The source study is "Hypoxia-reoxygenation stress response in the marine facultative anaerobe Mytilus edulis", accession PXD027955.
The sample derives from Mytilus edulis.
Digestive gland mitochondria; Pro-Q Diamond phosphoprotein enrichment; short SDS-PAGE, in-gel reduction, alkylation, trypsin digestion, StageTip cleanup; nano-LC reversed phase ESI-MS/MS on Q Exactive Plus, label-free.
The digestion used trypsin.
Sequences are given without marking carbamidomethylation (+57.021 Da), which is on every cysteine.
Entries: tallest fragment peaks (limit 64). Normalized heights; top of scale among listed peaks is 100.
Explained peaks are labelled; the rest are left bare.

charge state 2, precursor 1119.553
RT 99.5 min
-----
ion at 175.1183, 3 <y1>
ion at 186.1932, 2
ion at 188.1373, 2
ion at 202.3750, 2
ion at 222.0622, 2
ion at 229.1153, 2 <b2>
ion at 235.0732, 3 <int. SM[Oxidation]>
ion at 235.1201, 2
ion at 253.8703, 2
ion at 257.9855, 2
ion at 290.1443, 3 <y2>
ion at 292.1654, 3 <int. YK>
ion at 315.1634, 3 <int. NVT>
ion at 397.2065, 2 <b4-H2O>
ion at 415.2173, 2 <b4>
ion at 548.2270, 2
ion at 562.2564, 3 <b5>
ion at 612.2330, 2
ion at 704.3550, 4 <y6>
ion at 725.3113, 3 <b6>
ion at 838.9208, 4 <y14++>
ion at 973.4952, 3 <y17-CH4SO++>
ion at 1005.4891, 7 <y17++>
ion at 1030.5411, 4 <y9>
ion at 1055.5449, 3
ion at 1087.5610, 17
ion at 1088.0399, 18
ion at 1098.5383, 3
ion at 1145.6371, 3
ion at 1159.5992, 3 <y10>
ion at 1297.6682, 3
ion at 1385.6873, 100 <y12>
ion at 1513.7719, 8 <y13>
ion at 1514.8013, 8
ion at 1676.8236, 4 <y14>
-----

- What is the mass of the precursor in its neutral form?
  2237.091 Da, which is the difference m/z − 1.00728 multiplied by 2.

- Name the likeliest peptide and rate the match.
  LDVSM[Oxidation]YKPEELNVTIAEDR [99%]